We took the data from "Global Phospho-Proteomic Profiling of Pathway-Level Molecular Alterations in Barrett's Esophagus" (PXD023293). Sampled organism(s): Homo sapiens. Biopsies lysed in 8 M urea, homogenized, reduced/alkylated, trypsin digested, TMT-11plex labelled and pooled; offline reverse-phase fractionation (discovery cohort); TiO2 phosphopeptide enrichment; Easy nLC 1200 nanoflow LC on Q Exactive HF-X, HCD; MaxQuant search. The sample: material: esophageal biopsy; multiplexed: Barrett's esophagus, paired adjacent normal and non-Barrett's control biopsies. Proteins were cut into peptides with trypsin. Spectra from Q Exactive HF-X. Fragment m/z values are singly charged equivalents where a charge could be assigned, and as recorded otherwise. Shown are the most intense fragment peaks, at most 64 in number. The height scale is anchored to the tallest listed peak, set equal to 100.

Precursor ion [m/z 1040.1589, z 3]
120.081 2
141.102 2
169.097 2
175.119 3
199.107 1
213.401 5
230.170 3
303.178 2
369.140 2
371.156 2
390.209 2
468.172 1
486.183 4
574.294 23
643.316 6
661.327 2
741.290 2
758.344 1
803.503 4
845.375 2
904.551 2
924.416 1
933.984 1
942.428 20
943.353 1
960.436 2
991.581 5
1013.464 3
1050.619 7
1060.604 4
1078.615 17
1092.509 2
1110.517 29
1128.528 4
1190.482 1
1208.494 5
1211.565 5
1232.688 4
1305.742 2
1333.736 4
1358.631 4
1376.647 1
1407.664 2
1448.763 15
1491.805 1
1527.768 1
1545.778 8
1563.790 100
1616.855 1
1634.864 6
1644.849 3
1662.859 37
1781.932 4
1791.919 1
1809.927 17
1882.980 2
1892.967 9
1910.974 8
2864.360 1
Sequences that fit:
1. (+229.16)-SK(+229.16)ETSSPGTDDVFTPAPSDS(+79.97)PSSQR | 98%
Modified residues: a TMT 6/10/11-plex tag on the N-terminus, a TMT 6/10/11-plex tag on K2 and phosphorylation on S20 | Error: +0.1 ppm | Share of listed intensity explained: 93% | Bonds covered: 17 of 24 | Neutral mass: 3117.455 Da | Residues the ladder does not order: S1-E3, P7-G8, P15-P17, S18-D19, P21-S22
Ion assignments: 1563.790 b11, 1662.859 b12, 1110.517 y11-98, 574.294 y5, 942.428 y9-98, 1078.615 b6, 1809.927 b13, 1448.763 b10, 1892.967 b14-18, 1910.974 b14, 1545.778 b11-18, 1050.619 a6, 1634.864 a12, 643.316 y6-98, 1211.565 y12-98, 1208.494 y11, 991.581 b5, 1358.631 y13-98, 1060.604 b6-18, 1333.736 b9, 1781.932 a13, 1232.688 b8, 486.183 int(PGTDD), 803.503 b3, 1644.849 b12-18, 230.170 cleaved tag, 1013.464 y10-98, 175.119 y1, 904.551 b4, 169.097 int(PA), 845.375 y8-98, 390.209 y3, 1305.742 a9, 741.290 y6, 120.081 imm(F), 1882.980 a14, 141.102 int(PA-28), 371.156 int(PGTD), 303.178 y2, 1791.919 b13-18, 943.353 y8, 758.344 y7-98, 1190.482 y11-18, 199.107 int(TP)